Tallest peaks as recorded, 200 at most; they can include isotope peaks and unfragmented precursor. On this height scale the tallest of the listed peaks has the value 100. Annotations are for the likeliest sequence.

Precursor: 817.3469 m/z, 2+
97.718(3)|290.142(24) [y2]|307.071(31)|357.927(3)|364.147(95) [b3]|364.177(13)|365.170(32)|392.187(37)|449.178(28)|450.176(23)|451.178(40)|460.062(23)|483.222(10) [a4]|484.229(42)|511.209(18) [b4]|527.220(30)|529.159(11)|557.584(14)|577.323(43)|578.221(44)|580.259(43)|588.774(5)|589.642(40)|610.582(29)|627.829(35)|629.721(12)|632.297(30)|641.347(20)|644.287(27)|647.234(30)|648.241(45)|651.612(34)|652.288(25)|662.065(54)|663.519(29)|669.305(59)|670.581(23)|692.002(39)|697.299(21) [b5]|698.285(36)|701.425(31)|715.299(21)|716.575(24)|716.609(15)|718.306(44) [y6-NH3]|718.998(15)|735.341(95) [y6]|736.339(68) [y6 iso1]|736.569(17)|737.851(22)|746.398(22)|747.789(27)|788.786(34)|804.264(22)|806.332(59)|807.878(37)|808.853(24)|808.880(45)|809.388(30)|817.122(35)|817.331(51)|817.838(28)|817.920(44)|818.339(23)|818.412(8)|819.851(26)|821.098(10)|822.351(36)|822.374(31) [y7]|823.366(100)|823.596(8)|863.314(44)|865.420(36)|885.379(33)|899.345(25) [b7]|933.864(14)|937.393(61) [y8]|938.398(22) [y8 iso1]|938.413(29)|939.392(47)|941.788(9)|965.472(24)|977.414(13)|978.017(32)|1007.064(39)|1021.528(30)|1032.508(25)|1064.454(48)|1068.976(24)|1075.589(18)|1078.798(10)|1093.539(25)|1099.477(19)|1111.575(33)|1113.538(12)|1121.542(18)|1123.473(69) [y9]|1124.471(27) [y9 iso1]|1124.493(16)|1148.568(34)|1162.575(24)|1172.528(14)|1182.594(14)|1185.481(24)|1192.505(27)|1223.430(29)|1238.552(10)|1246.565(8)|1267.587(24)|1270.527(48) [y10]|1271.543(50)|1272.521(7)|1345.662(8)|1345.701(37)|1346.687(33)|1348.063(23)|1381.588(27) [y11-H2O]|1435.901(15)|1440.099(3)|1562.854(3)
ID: SFEFWDSPFNSDR
Confidence: near certain
Formula: C75H96N18O24; Monoisotopic mass: 1632.6845 Da; Mass error: -3.2 ppm; Intensity explained: 19%; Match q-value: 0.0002; Measured neutral mass: 1632.679 Da; Cleavage: one end was not made by the enzyme

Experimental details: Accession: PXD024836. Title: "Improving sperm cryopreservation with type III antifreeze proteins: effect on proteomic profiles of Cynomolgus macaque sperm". Sample conditions: organism: Macaca fascicularis; material: sperm. Digested with trypsin. Data acquired on timsTOF Pro.